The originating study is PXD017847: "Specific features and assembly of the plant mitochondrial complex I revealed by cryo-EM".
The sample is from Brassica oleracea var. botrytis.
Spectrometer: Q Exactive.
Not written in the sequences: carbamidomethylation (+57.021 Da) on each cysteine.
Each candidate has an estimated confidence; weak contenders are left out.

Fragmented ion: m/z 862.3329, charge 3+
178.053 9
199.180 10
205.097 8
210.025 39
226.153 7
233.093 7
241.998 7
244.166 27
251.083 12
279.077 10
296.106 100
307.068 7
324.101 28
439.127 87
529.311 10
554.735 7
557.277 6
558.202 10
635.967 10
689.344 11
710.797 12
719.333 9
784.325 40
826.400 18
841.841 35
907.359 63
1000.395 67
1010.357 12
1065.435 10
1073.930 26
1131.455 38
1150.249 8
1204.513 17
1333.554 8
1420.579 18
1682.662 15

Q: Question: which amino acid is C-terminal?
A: It is lysine (K).

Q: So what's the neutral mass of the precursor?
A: In daltons, 2583.977, from (m/z − 1.00728) × 3.

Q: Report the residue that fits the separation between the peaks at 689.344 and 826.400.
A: The gap equals 137.056 and corresponds to histidine (H), which has a residue mass of 137.059.

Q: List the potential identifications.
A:
#1 CYDFWMDFSECMSHCREPK (confidence 0.99)

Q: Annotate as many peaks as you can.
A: 226.153 = y2-H2O; 244.166 = y2; 296.106 = a2; 324.101 = b2; 439.127 = b3; 529.311 = y4; 689.344 = y5; 710.797 = y11++; 784.325 = y12++; 826.400 = y6; 841.841 = y13++; 907.359 = y14++; 1000.395 = y15++; 1065.435 = y16-NH3++; 1073.930 = y16++; 1131.455 = y17++; 1204.513 = y9; 1333.554 = y10; 1420.579 = y11; 1682.662 = y13

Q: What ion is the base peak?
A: The ion at m/z 296.106 is a2, corresponding to the first 2 residues (CY), charge 1+, minus CO.

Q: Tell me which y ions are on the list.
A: y2, y4, y5, y6, y9, y10, y11, y12, y13, y14, y15, y16 and y17.

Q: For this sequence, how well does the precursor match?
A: Against the calculated m/z of 862.3319, the error is +1.2 ppm.